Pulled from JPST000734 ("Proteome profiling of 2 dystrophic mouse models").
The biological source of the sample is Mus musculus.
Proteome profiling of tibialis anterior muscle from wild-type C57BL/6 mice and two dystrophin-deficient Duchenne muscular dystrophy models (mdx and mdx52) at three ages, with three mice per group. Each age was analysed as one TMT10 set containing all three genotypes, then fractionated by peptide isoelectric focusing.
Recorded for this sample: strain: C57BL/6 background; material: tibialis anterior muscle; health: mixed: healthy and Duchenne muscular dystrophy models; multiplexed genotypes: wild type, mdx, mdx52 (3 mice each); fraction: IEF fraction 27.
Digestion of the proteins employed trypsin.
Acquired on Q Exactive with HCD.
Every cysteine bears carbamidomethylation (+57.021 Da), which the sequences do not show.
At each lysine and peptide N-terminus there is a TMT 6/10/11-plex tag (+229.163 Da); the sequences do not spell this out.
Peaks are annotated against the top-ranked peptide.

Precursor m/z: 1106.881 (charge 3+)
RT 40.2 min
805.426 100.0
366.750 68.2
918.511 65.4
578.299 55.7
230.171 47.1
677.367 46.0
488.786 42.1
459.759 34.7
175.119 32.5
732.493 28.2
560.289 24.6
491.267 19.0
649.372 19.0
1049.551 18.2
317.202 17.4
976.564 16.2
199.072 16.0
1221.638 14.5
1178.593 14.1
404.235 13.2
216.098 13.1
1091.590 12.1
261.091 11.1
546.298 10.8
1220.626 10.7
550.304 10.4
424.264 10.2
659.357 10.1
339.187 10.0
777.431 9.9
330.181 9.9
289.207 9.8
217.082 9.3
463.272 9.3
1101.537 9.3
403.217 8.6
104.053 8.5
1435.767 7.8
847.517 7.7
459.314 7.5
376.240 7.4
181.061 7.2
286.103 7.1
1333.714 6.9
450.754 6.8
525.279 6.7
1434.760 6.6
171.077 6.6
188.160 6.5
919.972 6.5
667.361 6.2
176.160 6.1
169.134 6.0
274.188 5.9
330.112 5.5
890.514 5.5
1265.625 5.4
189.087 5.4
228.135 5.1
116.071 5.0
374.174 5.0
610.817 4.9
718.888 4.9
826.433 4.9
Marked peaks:
175.119 y1 +R
274.188 y2 +V
732.493 y4 +TK
366.750 y4(2+)
847.517 y5 +D
424.264 y5(2+)
976.564 y6 +E
488.786 y6(2+)
1091.590 y7 +D
546.298 y7(2+)
1220.626 y8 +E
610.817 y8(2+)
1333.714 y9 +I
667.361 y9(2+)
1434.760 y10 +T
317.202 b1 +S
404.235 b2 +S
491.267 b3 +S
578.299 b4 +S
677.367 b5 +V
805.426 b6 +Q
918.511 b7 +L
1049.551 b8 +M
1178.593 b9 +E
1265.625 b10 +S
560.289 b4-H2O
659.357 b5-H2O
289.207 a1
376.240 a2
463.272 a3
550.304 a4
649.372 a5
777.431 a6
890.514 a7
171.077 int. ST-H2O
189.087 int. ST
199.072 int. ES-H2O
216.098 int. TN
217.082 int. ES
228.135 int. VQ
261.091 int. ME
374.174 int. LME
459.314 int. TK
104.053 immonium M
230.171 cleaved tag
1221.638 y8+i
1435.767 y10+i
Match: SSSSVQLMESSESTNTTIEDEDTKVR, probability 99%
Theoretical neutral mass: 3317.6186 Da | Backbone bonds with an ion: 19 of 25 | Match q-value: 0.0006 | From protein: Isoform Alpha KAP of Calcium/calmodulin-dependent protein kinase type II subunit alpha (Camk2a, P11798-2) | Protein's organism: Mus musculus | Order not fixed by the main ion series: S11-T16, T23-K24